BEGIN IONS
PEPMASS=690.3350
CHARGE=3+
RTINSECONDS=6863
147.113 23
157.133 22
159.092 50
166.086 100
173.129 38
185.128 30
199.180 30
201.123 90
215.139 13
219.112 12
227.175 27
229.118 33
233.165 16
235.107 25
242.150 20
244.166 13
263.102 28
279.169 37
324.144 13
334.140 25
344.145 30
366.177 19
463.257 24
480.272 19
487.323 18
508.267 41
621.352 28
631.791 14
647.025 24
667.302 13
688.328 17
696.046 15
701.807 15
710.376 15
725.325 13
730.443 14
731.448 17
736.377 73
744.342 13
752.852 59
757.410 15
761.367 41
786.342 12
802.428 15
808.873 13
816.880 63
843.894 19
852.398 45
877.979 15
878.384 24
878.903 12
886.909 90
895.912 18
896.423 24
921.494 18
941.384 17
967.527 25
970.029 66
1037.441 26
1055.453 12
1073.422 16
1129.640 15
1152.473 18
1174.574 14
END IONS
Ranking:
1. IAWHIDPFGHSNEQASLF 99%
Modifications: none
Chemical formula: C96H133N25O27
Explained intensity: 55%
Cleavages seen: 11 of 17
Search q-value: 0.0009
Protein's organism: Nematostella vectensis
Measured neutral mass: 2067.983 Da
Peptide ends: one end was not made by the enzyme
Peak labels:
157.133: a2
159.092: imm(W)
166.086: y1
173.129: internal SL-CO
185.128: b2
201.123: internal SL
229.118: internal ID
279.169: y2
324.144: internal WH
366.177: internal HID
480.272: a4
508.267: b4
621.352: b5
667.302: y12++
688.328: b12++
736.377: b6
744.342: b13-NH3++
752.852: b13++
816.880: b14++
843.894: b15-NH3++
852.398: b15++
878.384: y8-NH3
886.909: b16-H2O++
895.912: b16++
1174.574: b10

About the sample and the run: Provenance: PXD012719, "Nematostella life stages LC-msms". The sample was taken from Nematostella vectensis. Protease used: trypsin. Instrument: Q Exactive; fragmentation: HCD.